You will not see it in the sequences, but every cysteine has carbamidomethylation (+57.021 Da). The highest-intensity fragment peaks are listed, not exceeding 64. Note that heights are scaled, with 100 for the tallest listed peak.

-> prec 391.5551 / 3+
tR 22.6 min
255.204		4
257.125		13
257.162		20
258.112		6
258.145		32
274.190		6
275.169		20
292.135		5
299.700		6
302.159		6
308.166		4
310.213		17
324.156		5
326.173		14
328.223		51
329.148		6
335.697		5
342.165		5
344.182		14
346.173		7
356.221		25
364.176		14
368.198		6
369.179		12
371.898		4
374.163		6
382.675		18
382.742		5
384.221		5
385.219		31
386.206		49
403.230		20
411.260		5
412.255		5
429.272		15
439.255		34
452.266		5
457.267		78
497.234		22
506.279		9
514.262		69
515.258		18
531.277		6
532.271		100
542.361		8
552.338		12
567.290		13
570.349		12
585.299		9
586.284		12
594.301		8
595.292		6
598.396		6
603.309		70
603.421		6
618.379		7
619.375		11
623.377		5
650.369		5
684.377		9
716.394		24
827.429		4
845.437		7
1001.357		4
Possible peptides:
1) TILELAEQQK | almost certain, 99%
Chemical formula: C51H89N13O18
Calculated mass: 1171.6449 Da
Share of listed intensity explained: 71%
Cleavages seen: 6 of 9
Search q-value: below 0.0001
Source protein: adenosine deaminase (add, Q1DC52)
Protein positions: 26-35
Neutral mass: 1171.643 Da
Order not shown by the fragments: T1-L3, Q9-K10
Labelled peaks: internal QQ (257.125), y2-H2O (257.162), y2-NH3 (258.145), y2 (275.169), y5²⁺ (302.159), b3-H2O (310.213), b3 (328.223), internal AEQ (329.148), internal ILE (356.221), y3-H2O (385.219), y3-NH3 (386.206), y3 (403.230), a4 (429.272), b4-H2O (439.255), b4 (457.267), y4-H2O (514.262), y4 (532.271), b5-H2O (552.338), b5 (570.349), y5-H2O (585.299), y5-NH3 (586.284), y5 (603.309), b6-H2O (623.377), y6 (716.394), y7-H2O (827.429), y7 (845.437)

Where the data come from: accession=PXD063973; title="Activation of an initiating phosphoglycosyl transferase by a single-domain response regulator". Sample organism: Myxococcus xanthus DK 1622. Protein digestion was performed with trypsin. Which instrument and fragmentation? Orbitrap Exploris 480 and HCD.